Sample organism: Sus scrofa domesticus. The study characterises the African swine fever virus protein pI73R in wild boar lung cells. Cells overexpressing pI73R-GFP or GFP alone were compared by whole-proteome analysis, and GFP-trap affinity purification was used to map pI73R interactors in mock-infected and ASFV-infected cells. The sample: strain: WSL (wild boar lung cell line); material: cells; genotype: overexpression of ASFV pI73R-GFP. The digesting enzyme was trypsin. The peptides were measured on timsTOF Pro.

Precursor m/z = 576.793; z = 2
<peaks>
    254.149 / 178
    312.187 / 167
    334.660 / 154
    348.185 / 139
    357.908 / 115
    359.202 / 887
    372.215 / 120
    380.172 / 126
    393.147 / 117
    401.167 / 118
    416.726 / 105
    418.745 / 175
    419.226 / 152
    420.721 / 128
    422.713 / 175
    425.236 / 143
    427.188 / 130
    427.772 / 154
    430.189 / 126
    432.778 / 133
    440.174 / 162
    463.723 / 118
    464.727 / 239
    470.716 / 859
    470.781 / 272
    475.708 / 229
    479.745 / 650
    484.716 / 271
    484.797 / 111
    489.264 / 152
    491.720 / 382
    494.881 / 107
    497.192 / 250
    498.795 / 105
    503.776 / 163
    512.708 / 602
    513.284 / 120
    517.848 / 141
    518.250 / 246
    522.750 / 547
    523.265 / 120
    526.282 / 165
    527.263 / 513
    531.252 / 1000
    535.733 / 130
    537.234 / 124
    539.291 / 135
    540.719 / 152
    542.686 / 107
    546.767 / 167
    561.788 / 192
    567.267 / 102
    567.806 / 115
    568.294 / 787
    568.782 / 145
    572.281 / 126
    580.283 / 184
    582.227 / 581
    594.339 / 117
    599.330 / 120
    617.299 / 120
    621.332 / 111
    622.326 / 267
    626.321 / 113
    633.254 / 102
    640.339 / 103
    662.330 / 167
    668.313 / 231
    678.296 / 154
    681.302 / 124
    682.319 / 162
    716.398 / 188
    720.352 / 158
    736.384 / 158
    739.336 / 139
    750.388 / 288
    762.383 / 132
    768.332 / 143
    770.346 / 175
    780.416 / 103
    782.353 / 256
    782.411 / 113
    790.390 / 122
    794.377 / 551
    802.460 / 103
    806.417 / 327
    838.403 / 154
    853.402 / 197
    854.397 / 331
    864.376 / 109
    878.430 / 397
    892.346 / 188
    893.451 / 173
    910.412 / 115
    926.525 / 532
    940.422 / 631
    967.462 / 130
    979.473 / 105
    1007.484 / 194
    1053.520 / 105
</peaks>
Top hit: VLSANHGDPSR - very strong
Theoretical neutral mass: 1151.5683 Da
Intensity explained: 28%
Bond coverage: 7 of 10
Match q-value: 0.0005
Measured neutral mass: 1151.571 Da
Order not shown by the fragments: G7-D8, P9-R11
Explained peaks: {"y6++": 334.660, "y3": 359.202, "y9++": 470.716, "y10-H2O++": 518.250, "y10++": 527.263, "y5": 531.252, "a6": 594.339, "b6": 622.326, "b7-NH3": 662.330, "y6": 668.313, "y7": 782.353, "b8": 794.377, "y8": 853.402, "y9": 940.422, "y10": 1053.520}
Likely interfering peptide: RLSYNTASNK [z=2] - y3 348.185, y4 419.226, b7 806.417, b8 893.451